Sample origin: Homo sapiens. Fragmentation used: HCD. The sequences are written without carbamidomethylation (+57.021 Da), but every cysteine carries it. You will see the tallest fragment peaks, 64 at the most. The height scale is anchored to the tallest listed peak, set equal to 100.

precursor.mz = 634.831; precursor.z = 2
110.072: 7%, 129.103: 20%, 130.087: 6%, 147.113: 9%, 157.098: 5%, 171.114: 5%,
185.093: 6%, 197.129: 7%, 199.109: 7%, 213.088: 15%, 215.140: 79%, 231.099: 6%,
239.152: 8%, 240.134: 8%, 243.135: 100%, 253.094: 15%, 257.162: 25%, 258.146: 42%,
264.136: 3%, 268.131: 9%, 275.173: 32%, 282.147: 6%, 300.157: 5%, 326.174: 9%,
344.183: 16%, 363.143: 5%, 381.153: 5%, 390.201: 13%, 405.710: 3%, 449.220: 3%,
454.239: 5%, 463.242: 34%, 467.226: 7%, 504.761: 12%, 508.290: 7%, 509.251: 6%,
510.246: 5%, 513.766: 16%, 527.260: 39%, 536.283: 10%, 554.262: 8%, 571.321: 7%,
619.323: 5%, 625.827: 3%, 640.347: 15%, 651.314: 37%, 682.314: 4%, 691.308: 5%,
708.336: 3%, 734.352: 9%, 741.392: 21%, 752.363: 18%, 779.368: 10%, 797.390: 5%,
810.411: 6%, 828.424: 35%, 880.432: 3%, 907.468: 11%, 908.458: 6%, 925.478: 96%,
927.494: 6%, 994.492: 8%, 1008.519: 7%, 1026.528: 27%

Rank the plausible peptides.
LETPSTLHDQK 0.99

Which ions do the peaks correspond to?
110.07 imm(H), 129.10 y1-H2O, 130.09 y1-NH3, 147.11 y1, 157.10 int(PS-CO), 171.11 int(TP-CO), 185.09 int(PS), 199.11 int(TP), 213.09 int(ET-H2O), 215.14 a2, 231.10 int(ET), 243.14 b2, 253.09 int(HD), 257.16 y2-H2O, 258.15 y2-NH3, 275.17 y2, 326.17 b3-H2O, 344.18 b3, 381.15 int(HDQ), 390.20 y3, 405.71 y7-H2O++, 454.24 y8-H2O++, 463.24 y8++, 467.23 int(TLHD), 504.76 y9-H2O++, 509.25 y4-H2O, 513.77 y9++, 527.26 y4, 536.28 int(PSTLH), 625.83 prec-H2O++, 640.35 y5, 651.31 int(PSTLHD), 741.39 y6, 810.41 y7-H2O, 828.42 y7, 907.47 y8-H2O, 908.46 y8-NH3, 925.48 y8, 994.49 b9, 1008.52 y9-H2O, 1026.53 y9

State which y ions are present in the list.
y1, y2, y3, y4, y5, y6, y7, y8 and y9.

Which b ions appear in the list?
b2, b3 and b9.

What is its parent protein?
Exocyst complex component 2 (EXOC2, Q96KP1), residues 344 to 354.